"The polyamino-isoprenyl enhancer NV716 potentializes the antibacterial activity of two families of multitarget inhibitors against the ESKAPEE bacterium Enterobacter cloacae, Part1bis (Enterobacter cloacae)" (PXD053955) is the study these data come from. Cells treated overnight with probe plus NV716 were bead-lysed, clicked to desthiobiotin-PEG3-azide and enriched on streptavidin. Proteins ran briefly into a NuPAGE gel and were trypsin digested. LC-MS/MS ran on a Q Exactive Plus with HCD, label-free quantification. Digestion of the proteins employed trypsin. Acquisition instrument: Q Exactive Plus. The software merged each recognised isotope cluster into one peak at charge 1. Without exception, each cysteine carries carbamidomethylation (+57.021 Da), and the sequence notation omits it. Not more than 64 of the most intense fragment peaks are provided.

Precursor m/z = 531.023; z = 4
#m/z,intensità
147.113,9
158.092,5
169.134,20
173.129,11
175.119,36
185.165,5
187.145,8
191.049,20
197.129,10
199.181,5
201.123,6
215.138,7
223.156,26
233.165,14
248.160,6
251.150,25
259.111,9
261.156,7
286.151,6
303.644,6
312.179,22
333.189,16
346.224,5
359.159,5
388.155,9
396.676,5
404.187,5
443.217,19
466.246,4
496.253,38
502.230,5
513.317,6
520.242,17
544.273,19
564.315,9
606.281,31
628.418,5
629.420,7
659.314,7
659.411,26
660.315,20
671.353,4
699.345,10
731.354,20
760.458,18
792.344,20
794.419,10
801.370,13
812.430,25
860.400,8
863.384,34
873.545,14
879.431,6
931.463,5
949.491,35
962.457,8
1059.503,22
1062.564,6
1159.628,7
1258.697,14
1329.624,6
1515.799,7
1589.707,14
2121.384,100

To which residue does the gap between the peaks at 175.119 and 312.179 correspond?
Observed difference: 137.060. Matching residue: histidine (H). Residue mass: 137.059.

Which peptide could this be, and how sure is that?
HILAEFTHLPVAGEYMHR
Probability correct: 0.99
Alternative assignments: nothing close

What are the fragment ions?
158.092 [y1-17]; 169.134 [PV-28 internal]; 175.119 [y1]; 197.129 [PV internal]; 223.156 [a2]; 251.150 [b2]; 303.644 [y4^2]; 312.179 [y2]; 346.224 [b3-18]; 359.159 [y5-18^2]; 396.676 [y6^2]; 443.217 [y3]; 466.246 [b8-18^2]; 564.315 [b5]; 606.281 [y4]; 792.344 [y6]; 794.419 [b7-18]; 812.430 [b7]; 863.384 [y7]; 879.431 [y15^2]; 949.491 [b8]; 962.457 [y8]; 1059.503 [y9]; 1062.564 [b9]; 1159.628 [b10]; 1258.697 [b11]; 1515.799 [b14]

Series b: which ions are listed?
b2, b5, b7, b8, b9, b10, b11 and b14.